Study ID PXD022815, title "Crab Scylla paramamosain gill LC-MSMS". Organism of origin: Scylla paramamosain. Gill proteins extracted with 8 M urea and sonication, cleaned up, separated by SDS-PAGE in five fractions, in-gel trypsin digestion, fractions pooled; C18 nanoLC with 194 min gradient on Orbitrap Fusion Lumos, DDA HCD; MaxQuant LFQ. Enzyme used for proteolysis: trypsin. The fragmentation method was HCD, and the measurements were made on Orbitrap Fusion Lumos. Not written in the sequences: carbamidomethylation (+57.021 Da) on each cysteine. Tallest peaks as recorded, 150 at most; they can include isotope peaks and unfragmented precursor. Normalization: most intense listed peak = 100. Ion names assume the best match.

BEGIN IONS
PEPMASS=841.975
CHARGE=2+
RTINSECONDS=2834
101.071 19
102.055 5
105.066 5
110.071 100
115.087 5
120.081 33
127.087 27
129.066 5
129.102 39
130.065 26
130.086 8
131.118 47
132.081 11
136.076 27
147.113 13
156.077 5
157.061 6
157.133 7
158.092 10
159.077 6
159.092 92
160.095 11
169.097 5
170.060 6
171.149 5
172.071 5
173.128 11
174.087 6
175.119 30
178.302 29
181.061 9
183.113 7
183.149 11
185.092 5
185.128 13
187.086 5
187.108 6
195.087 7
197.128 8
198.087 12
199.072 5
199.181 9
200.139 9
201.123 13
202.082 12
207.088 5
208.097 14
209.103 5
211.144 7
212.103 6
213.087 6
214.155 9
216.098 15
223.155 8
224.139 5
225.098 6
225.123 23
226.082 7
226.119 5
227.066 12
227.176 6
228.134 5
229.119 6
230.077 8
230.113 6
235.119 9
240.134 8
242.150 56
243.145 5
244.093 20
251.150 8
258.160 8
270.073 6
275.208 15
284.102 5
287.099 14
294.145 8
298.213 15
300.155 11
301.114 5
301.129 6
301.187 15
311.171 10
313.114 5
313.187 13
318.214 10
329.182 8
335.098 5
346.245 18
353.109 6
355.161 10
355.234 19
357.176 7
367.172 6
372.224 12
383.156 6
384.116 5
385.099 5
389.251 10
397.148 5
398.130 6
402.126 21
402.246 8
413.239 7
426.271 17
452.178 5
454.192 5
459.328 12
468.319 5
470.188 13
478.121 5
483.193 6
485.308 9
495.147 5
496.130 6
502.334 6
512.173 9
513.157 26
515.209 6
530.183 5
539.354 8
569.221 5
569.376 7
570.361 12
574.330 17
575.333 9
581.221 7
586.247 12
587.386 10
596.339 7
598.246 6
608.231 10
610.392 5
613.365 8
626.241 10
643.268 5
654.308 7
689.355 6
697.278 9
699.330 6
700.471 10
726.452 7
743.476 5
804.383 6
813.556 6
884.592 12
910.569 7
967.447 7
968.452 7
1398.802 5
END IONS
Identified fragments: no assignments
Peptide: unknown
Neutral mass: 1681.935 Da